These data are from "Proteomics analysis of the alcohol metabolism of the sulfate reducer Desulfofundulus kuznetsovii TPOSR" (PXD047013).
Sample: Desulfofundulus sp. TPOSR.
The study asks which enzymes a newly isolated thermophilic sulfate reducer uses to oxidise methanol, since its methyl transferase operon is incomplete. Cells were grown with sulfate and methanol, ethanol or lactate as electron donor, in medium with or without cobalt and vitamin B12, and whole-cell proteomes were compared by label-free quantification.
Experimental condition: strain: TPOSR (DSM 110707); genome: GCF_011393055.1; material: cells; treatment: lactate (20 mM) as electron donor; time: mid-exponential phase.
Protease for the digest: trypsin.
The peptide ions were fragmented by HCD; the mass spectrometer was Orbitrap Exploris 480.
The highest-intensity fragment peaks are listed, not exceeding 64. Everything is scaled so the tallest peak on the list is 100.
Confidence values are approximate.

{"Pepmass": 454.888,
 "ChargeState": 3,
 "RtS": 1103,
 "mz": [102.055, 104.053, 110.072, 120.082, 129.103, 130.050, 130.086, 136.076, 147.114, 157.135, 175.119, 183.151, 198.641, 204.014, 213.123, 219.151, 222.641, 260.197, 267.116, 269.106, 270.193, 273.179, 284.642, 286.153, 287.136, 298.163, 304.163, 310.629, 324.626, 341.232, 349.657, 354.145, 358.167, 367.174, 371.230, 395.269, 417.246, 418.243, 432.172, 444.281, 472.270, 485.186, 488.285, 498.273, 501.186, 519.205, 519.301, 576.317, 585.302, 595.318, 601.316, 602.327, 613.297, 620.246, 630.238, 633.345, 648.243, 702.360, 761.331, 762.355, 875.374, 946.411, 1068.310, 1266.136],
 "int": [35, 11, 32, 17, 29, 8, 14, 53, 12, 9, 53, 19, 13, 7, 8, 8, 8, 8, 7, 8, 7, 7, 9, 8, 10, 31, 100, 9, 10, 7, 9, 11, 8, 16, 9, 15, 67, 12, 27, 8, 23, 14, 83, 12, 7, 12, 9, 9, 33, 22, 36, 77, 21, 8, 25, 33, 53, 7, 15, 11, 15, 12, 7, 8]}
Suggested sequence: YMHSEINAIER - 99%
Share of listed intensity explained: 59%
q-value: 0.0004
From protein: UvrABC system protein B (uvrB, A0A1M6C369)
Peaks accounted for: 102.055 = imm(E), 104.053 = imm(M), 110.072 = imm(H), 136.076 = imm(Y), 175.119 = y1, 267.116 = a2, 269.106 = internal-MH, 286.153 = y2-H2O, 287.136 = y2-NH3, 304.163 = y2, 324.626 = b5++, 417.246 = y3, 432.172 = b3, 485.186 = internal-MHSE, 488.285 = y4, 519.205 = b4, 585.302 = y5-NH3, 602.327 = y5, 630.238 = b5-H2O, 648.243 = b5, 761.331 = b6, 875.374 = b7, 946.411 = b8